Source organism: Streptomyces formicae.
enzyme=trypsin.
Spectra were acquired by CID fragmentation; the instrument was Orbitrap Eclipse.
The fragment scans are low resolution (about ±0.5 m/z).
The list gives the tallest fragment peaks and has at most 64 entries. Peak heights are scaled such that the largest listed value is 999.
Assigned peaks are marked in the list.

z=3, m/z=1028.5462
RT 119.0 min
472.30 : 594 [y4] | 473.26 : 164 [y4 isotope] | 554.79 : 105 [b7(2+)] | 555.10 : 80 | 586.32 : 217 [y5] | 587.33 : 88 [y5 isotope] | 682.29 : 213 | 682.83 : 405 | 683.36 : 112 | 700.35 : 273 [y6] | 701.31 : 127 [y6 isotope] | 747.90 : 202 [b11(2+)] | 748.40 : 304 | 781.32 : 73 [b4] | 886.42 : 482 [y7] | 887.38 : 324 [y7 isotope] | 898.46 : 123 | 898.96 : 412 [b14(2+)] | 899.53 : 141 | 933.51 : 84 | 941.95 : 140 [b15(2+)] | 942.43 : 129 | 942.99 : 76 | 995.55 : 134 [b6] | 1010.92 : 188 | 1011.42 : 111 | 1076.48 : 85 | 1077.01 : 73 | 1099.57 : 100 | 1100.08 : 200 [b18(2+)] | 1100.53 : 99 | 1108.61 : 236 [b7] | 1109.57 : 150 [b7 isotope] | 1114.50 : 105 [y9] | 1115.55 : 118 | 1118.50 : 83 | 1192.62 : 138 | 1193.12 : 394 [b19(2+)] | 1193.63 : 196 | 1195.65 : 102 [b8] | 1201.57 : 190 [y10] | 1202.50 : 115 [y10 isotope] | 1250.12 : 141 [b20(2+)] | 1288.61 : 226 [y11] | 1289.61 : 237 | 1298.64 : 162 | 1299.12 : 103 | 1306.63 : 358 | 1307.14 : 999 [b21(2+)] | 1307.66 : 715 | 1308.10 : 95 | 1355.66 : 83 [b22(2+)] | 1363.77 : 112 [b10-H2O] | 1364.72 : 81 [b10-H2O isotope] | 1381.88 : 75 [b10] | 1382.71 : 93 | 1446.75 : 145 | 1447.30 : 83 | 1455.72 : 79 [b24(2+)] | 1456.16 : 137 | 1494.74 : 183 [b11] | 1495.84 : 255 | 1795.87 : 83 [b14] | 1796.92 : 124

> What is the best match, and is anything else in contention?
[TMTpro]-DTLFTLLSSVISDVSSDIWNNPSIR
How sure: confident, 99%
Alternative assignments: n/a

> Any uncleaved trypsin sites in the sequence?
None were missed.

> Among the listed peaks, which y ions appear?
y4, y5, y6, y7, y9, y10 and y11.

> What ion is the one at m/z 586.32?
m/z 586.32 is labelled y5, which refers to the last 5 residues (NPSIR), charge 1+.

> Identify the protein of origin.
Uncharacterized protein (KY5_4213, A0A291QBZ8), residues 226 to 250.